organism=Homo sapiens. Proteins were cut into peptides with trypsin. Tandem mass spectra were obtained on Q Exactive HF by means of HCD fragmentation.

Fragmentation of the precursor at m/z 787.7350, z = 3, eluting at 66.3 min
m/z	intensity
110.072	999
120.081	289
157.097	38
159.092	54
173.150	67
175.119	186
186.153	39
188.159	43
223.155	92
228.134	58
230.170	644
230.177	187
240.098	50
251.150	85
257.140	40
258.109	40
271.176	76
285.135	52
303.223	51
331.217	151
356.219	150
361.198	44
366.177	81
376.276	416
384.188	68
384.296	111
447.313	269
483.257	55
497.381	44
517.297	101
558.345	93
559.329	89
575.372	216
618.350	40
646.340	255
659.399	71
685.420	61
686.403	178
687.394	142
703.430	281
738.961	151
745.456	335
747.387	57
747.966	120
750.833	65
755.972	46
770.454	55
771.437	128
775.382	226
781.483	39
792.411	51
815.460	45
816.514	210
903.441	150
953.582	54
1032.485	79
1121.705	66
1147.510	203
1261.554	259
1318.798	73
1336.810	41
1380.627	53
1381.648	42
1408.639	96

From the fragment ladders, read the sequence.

The precursor ion (m/z 787.7350, charge 3+) has a neutral mass of 2360.183 Da.

y series, read from the C-terminus, beginning at water plus a proton (19.018):
y1 376.276: +357.258 = K(+229.16)
y2 447.313: +71.037 = A
y3 575.372: +128.059 = Q
y4 703.430: +128.058 = Q
y5 816.514: +113.084 = L/I
y6 953.582: +137.068 = H
Last y ion to whole peptide (MH+): 1407.61 = a gap of unknown composition

The b ladder begins at 1.007 (a proton) and is read from the N-terminus:
b1 331.217: +330.210 = T with the terminal +229.16
b2 517.297: +186.080 = W
b3 646.340: +129.043 = E
b4 775.382: +129.042 = E
b5 903.441: +128.059 = Q
b6 1032.485: +129.044 = E
b7 1147.510: +115.025 = D
b8 1261.554: +114.044 = N

b 1261.554 plus y 953.582 differs from the neutral mass plus two protons by 147.06 = F

It matches [TMT6plex]-TWEEQEDNFHLQQAK[TMT6plex], which is 2360.180 Da by calculation. The masses do not tell L from I, so that choice is not read from the ladders.

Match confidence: 99%
Assigned peaks:
* 110.072 = imm(H)
* 120.081 = imm(F)
* 159.092 = imm(W)
* 223.155 = int HL-CO
* 230.170 = tag ion
* 240.098 = int EQ-H2O
* 251.150 = int HL
* 257.140 = int FH-CO
* 258.109 = int EQ
* 285.135 = int FH
* 303.223 = a1
* 331.217 = b1
* 376.276 = y1
* 447.313 = y2
* 517.297 = b2
* 558.345 = y3-NH3
* 575.372 = y3
* 618.350 = a3
* 646.340 = b3
* 685.420 = y4-H2O
* 686.403 = y4-NH3
* 703.430 = y4
* 747.387 = a4
* 775.382 = b4
* 816.514 = y5
* 903.441 = b5
* 953.582 = y6
* 1032.485 = b6
* 1147.510 = b7
* 1261.554 = b8